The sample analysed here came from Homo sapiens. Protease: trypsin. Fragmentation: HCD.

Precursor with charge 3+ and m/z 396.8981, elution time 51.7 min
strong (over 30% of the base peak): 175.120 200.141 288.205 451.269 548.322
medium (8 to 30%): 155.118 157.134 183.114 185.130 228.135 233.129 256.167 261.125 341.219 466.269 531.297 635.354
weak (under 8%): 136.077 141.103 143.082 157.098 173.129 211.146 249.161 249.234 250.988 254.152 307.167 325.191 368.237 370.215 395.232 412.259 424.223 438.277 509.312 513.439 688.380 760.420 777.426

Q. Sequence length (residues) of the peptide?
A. 11 amino acid residues.

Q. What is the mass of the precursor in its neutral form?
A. The m/z less the proton mass (1.00728), all multiplied by 3, is 1187.672 Da.

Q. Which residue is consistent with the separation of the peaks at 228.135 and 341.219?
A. For a gap of 113.084, the match is leucine or isoleucine (L/I), with residue mass 113.084.

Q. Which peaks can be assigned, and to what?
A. 175.120 (y1 +R), 288.205 (y2 +I), 451.269 (y3 +Y), 548.322 (y4 +P), 635.354 (y5 +S), 777.426 (y7 +AA), 228.135 (b2 +NI), 341.219 (b3 +L), 412.259 (b4 +A), 531.297 (y4-NH3), 688.380 (y6-H2O), 395.232 (b4-NH3), 466.269 (b5-NH3), 200.141 (a2), 143.082 (internal AA), 157.134 (internal LA-CO), 185.130 (internal LA), 233.129 (internal PY-CO), 256.167 (internal LAA), 261.125 (internal PY), 136.077 (Imm-Y)

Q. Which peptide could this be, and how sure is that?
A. NILAAASPYIR
Probability correct: 99%

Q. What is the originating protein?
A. Gigaxonin (GAN, Q9H2C0), residues 46 to 56.

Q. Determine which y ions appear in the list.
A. y1, y2, y3, y4, y5 and y7.

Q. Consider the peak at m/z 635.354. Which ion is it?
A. m/z 635.354 is y5: the last 5 residues (SPYIR), charge 1+.

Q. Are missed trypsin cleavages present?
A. Zero.